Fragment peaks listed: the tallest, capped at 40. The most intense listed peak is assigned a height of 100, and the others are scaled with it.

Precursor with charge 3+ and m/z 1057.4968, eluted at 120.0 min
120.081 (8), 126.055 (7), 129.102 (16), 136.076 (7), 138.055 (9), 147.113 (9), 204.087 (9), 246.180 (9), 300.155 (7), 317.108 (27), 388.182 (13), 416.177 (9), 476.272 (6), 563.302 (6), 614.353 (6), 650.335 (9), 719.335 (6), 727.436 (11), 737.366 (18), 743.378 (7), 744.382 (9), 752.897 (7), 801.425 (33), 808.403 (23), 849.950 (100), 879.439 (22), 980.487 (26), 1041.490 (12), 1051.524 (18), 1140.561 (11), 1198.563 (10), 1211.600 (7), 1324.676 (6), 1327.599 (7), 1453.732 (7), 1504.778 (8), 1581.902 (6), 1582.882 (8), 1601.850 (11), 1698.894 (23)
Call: DIKEKLC(triox)YVALDFEQEM(ox)ATAASSSSLEK
ID confidence: 85%
Not ruled out: anything else (prob. 15%)
Modified residues: trioxidation on C7 and oxidation on M17 | Calculated monoisotopic mass: 3169.4683 Da | Explained intensity: 45% | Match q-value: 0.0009 | Order taken from the database: D1-K5, C7-Y8, D12-Q15, S25-E27
Annotated peaks: y10 (980.487) | y8 (808.403) | y9 (879.439) | y11 (1051.524) | y7 (737.366) | y1-H2O (129.102) | b8 (1041.490) | b6 (727.436) | b9 (1140.561) | y12 (1198.563) | y1 (147.113) | y6 (650.335) | immonium F (120.081) | immonium Y (136.076) | b10 (1211.600) | y13 (1327.599) | int. ALD (300.155) | y5 (563.302) | b11 (1324.676) | y4 (476.272) | y14-H2O²⁺ (719.335) | b5 (614.353)

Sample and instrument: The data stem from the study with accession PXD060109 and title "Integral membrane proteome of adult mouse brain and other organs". The sample was sourced from Mus musculus. Conditions of this sample: genotype: wild type; material: lung; extract: integral membrane fraction (carbonate-extracted); time: adult. Peptides were generated by digestion with trypsin.